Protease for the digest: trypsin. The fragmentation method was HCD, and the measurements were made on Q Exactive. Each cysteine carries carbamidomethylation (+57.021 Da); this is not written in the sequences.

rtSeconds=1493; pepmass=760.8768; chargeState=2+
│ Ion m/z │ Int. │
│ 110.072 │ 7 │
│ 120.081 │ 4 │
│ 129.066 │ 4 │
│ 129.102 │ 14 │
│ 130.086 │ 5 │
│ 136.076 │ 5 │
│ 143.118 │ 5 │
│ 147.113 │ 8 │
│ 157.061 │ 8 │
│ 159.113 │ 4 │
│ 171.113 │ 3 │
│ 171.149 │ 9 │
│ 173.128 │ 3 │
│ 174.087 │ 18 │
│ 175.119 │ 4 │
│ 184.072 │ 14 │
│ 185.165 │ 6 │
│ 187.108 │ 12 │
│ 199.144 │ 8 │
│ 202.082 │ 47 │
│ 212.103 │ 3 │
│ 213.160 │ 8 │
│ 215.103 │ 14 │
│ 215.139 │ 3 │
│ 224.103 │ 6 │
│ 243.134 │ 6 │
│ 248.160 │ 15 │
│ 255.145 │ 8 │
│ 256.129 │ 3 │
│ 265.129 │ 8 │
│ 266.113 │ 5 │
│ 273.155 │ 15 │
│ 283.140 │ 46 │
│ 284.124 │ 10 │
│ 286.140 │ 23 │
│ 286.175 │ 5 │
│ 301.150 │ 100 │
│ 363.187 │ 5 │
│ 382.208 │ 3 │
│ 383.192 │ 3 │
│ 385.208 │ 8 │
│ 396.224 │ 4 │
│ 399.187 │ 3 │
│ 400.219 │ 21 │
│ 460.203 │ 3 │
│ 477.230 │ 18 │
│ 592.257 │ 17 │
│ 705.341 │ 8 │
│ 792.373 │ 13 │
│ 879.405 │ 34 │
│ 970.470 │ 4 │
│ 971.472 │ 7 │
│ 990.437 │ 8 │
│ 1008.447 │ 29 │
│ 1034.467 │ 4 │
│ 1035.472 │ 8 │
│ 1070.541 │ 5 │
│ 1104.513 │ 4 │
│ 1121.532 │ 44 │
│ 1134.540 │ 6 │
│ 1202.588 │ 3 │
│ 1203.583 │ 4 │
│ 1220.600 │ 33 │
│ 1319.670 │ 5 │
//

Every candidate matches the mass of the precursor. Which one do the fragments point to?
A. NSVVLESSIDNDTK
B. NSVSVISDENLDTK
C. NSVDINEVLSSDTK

A, NSVVLESSIDNDTK.

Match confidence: 99%
Peak assignments:
mz,ion
147.113,y1+ +K
248.160,y2+ +T
363.187,y3+ +D
477.230,y4+ +N
592.257,y5+ +D
705.341,y6+ +I
792.373,y7+ +S
879.405,y8+ +S
1008.447,y9+ +E
1121.532,y10+ +L
1220.600,y11+ +V
1319.670,y12+ +V
202.082,b2+ +NS
301.150,b3+ +V
400.219,b4+ +V
129.102,y1-H2O+
130.086,y1-NH3+
460.203,y4-NH3+
990.437,y9-H2O+
1104.513,y10-NH3+
1202.588,y11-H2O+
1203.583,y11-NH3+
184.072,b2-H2O+
283.140,b3-H2O+
284.124,b3-NH3+
382.208,b4-H2O+
383.192,b4-NH3+
174.087,a2+
273.155,a3+
159.113,int(SV-CO)
171.149,int(VV-CO)
185.165,int(VL-CO)
187.108,int(SV)
199.144,int(VV)
213.160,int(VL)
215.139,int(LE-CO)
243.134,int(LE)
286.175,int(SVV)